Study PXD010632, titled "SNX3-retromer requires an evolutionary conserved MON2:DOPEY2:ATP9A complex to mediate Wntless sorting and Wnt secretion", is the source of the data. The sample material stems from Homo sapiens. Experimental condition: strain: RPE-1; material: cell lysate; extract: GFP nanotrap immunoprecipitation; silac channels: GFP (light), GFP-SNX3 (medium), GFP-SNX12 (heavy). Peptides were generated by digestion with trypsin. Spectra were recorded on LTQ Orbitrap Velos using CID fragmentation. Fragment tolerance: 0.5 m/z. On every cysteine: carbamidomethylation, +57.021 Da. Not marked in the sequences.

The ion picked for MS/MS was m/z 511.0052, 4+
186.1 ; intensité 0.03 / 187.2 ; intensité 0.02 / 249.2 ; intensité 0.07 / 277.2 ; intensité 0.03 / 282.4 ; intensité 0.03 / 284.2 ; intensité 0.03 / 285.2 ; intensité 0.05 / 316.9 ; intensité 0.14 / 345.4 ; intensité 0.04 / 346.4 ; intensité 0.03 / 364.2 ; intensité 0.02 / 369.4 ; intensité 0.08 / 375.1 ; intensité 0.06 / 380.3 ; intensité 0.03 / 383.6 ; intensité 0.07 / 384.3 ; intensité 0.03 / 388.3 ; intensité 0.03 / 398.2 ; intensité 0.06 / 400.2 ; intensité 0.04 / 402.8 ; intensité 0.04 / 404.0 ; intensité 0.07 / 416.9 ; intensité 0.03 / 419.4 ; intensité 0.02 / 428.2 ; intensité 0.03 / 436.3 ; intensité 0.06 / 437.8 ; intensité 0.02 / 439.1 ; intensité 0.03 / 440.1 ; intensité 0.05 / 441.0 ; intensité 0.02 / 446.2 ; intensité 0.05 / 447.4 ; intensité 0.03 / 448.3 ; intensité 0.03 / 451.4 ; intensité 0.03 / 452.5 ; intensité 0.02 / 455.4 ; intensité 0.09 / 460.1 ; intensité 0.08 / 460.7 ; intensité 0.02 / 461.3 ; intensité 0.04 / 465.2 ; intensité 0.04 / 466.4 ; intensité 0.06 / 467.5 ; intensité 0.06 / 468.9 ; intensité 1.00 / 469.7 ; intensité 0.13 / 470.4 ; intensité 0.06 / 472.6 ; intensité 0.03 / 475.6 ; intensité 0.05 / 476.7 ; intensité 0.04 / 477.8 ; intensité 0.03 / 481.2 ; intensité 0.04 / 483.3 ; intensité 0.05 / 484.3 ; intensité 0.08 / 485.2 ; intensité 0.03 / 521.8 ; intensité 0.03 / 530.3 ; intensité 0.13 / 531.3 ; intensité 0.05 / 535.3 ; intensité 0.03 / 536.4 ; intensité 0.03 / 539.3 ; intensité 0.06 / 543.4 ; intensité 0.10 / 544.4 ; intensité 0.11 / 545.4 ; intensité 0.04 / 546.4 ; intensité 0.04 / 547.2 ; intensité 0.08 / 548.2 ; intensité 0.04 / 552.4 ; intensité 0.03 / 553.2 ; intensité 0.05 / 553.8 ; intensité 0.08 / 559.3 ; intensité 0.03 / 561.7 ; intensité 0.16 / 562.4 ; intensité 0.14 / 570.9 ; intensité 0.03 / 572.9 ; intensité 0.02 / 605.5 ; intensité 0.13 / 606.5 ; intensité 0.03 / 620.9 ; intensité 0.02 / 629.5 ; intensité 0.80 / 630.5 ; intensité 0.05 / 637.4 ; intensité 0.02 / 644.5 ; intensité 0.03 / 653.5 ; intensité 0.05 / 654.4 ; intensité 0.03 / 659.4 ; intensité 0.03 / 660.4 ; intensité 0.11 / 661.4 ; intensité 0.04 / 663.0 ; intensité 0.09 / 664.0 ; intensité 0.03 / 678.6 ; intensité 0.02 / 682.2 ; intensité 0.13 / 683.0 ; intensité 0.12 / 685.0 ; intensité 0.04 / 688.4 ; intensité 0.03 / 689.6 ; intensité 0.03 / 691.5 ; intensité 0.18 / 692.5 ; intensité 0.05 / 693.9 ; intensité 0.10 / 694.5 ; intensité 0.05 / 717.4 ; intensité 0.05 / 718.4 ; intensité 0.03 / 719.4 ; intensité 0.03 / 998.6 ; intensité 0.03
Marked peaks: y3+ +HPR(+10.01) 419.4, y8++ 468.9, y9++ +W 561.7, y10++ +S 605.5, y11++ +D 663.0, y12++ +G 691.5, b2+ +FH 285.2, b3+ +D 400.2, b4+ +F 547.2, b5+ +L 660.4, b6+ +G 717.4, y12-H2O+++ 455.4, b9-H2O++ 544.4, b11-H2O++ 629.5, b8++ or y8-H2O++ 460.1, b5+ M+1 661.4
Suggested sequence: FHDFLGDSWGILFSHPR(+10.01)
Confidence in the match: 99%
Calculated monoisotopic mass: 2039.9881 Da
Bonds covered: 9 of 16
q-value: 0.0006
Order taken from the database: F1-H2, G10-S14, H15-R17